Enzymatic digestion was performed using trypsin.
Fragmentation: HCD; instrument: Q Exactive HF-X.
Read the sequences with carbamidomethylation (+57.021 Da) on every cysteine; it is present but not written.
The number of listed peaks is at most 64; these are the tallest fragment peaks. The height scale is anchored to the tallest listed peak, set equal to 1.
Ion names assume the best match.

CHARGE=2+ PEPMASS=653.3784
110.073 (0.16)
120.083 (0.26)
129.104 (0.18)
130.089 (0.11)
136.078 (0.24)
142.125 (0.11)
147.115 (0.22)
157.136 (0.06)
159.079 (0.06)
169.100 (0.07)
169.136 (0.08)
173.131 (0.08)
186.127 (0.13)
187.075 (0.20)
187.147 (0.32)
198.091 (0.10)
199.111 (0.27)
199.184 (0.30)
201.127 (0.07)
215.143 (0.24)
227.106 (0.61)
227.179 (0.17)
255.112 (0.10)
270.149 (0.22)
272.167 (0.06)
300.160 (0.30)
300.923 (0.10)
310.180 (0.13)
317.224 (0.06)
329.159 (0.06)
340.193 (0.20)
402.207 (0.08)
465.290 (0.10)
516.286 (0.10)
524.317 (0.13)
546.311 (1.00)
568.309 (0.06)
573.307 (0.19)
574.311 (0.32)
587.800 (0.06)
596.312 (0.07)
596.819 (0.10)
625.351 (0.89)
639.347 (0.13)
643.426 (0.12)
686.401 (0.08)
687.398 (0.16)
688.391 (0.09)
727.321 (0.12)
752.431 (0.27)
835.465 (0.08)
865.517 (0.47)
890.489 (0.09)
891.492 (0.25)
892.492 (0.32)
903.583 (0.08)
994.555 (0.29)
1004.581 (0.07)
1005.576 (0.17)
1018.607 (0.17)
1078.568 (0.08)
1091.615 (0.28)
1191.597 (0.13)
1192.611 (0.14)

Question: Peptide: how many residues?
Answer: Residue count: 11.

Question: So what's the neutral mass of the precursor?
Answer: 1304.742 Da; that is (m/z − 1.00728) times 2.

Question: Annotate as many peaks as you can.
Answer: 147.115 y1 +K, 310.180 y2 +Y, 524.317 y4 +TL, 639.347 y5 +D, 752.431 y6 +I, 865.517 y7 +I, 994.555 y8 +E, 1091.615 y9 +P, 546.311 y9^2, 215.143 b2 +LT, 129.104 y1-H2O, 130.089 y1-NH3, 187.147 a2, 340.193 PEI internal, 568.309 PEIID internal, 136.078 imm Y

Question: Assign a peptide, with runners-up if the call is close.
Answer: {"LTPEIIDTLYK": "99%"}
Likely interfering peptide: GEILGFLGPSGAGK, 2+, precursor 651.87. Ions: 187.075 b2, 300.160 b3, 516.286 y6, 573.307 y7, 890.489 y10